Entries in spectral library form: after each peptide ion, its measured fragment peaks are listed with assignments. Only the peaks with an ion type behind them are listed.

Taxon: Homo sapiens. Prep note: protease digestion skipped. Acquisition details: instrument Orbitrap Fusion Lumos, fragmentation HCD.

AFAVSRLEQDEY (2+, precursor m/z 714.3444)
120.081[58] immonium F;
136.076[29] immonium Y;
182.081[24] y1;
191.118[100] a2;
217.082[13] internal DE-CO;
219.113[75] b2;
245.077[26] internal DE;
290.150[41] b3;
293.113[29] y2-H2O;
355.124[9] internal EQD-H2O;
373.136[9] internal EQD;
389.218[8] b4;
632.352[20] b6;
745.435[15] b7;
874.479[54] b8;
974.545[9] a9;
1002.538[33] b9;
1039.472[71] y8;
1117.563[54] b10;
1138.539[44] y9;
1191.557[11] y10-H2O;
1192.561[13] y10-H2O 13C;
1209.574[88] y10;
1218.611[12] a11;
1246.609[29] b11
Confidence in the match: 0.99

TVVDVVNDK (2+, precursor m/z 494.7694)
129.102[7] y1-H2O;
130.086[1] y1-NH3;
147.113[3] y1;
171.149[2] internal VV-CO;
173.128[97] a2;
183.113[1] b2-H2O;
187.108[2] internal VD-CO;
199.144[1] internal VV;
201.123[38] b2;
215.103[4] internal VD;
262.140[3] y2;
300.192[2] b3;
314.171[8] internal VVD;
329.146[2] internal VND;
359.156[3] y3-NH3;
376.183[14] y3;
394.711[2] y7++;
413.239[2] internal VVDV;
415.219[2] b4;
428.213[2] internal DVVN;
458.224[1] y4-NH3;
475.251[11] y4;
574.320[19] y5;
672.318[1] y6-NH3;
689.347[34] y6;
770.406[1] y7-H2O;
771.389[2] y7-NH3;
788.415[100] y7;
887.486[3] y8
Confidence in the match: 0.99

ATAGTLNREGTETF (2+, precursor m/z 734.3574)
120.081[55] immonium F;
145.097[38] a2;
155.081[100] b2-H2O;
166.086[33] y1;
173.092[29] b2;
226.119[27] b3-H2O;
267.134[63] y2;
283.141[27] b4-H2O;
331.161[34] internal TAGT;
839.388[29] y7;
953.440[36] y8;
1066.510[35] y9;
1067.521[38] y9 13C;
1201.574[28] b12;
1224.579[44] y11;
1295.625[49] y12
Confidence in the match: 0.99